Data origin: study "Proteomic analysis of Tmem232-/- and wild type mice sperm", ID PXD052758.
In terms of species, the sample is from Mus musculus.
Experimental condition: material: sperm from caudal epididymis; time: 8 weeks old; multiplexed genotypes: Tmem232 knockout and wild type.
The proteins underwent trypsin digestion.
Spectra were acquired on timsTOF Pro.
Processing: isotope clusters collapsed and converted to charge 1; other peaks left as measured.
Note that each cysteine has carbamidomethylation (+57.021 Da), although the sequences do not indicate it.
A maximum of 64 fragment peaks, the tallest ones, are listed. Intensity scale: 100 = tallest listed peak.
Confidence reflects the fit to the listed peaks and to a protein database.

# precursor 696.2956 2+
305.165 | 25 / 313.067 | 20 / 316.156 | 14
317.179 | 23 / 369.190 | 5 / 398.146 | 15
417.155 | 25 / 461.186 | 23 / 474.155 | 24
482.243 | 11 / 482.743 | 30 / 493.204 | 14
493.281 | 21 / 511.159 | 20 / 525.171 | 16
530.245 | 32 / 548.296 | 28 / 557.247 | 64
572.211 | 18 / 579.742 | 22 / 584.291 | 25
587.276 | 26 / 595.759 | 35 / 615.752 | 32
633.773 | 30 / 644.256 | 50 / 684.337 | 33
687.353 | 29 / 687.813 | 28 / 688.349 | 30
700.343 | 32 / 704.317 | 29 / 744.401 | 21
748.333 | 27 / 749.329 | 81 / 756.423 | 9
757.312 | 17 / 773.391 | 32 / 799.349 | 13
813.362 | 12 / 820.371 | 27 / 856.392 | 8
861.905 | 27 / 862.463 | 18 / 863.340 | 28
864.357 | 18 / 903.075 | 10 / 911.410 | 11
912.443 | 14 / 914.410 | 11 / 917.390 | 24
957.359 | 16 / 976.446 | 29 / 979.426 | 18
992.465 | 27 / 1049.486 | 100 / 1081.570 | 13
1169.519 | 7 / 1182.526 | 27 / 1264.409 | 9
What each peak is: 748.33 y6+, 863.34 y7+, 976.45 y8+, 557.25 y9++, 644.26 b5+, 587.28 y5-CH4SO+, 799.35 y7-CH4SO+, 1049.49 y9-CH4SO+, 398.15 b3-H2O+
Top hit: YDHLDPAEM[Oxidation]ER 90%
Monoisotopic mass: 1390.5823 Da; Error: -4.1 ppm; Intensity explained: 24%; Cleavages seen: 4 of 10; Organism: Mus musculus; Neutral mass: 1390.577 Da